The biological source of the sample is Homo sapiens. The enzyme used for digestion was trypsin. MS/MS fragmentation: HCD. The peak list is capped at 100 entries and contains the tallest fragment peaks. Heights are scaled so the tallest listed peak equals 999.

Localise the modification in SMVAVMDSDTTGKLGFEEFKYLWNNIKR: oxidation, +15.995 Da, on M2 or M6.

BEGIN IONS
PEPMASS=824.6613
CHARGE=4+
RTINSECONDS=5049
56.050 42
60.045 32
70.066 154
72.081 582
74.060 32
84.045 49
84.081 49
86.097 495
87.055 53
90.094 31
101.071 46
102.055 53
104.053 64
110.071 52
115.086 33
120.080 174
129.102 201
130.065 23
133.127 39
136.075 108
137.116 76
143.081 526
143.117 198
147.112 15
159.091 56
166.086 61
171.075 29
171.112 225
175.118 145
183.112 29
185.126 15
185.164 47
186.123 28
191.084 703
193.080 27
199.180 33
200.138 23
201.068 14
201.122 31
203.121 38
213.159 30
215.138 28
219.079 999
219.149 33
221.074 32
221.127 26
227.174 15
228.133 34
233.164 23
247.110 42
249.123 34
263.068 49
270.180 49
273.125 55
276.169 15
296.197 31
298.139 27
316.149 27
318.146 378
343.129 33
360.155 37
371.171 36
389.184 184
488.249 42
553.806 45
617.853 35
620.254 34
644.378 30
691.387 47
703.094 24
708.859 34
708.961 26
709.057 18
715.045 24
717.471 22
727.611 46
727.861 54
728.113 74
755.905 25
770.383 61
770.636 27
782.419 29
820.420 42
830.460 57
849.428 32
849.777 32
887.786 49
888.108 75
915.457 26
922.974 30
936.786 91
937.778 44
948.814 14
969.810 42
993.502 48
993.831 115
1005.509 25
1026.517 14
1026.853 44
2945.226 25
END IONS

Fits M6, not M2: b2 at 219.079, b3 at 318.146 and b4 at 389.184. M6 is the modified position, so the peptide reads SMVAVM[+15.9949]DSDTTGKLGFEEFKYLWNNIKR.

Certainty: 0.99
Interpreted peaks:
- 175.118: y1
- 644.378: y5
- 830.460: y6
- 553.806: y8^2+
- 617.853: y9^2+
- 691.387: y10^2+
- 755.905: y11^2+
- 820.420: y12^2+
- 849.428: y21^3+
- 887.786: y22^3+
- 936.786: y23^3+
- 969.810: y24^3+
- 993.502: y25^3+
- 1026.517: y26^3+
- 219.079: b2
- 318.146: b3
- 389.184: b4
- 488.249: b5
- 200.138: y3-17^2+
- 201.068: b2-18
- 371.171: b4-18
- 60.045: a1
- 191.084: a2
- 143.117: internal VA-28
- 171.112: internal VA
- 186.123: internal GK
- 228.133: internal NI
- 247.110: internal VM[+15.9949]
- 263.068: internal M[+15.9949]D
- 270.180: internal VAV
- 276.169: internal FK
- 72.081: imm(V)
- 74.060: imm(T)
- 84.045: imm(E-18)
- 84.081: imm(K-17)
- 86.097: imm(L/I)
- 87.055: imm(N)
- 102.055: imm(E)
- 104.053: imm(M)
- 120.080: imm(F)
- 136.075: imm(Y)
- 159.091: imm(W)
- 993.831: y25^3+ M+1
- 1026.853: y26^3+ M+1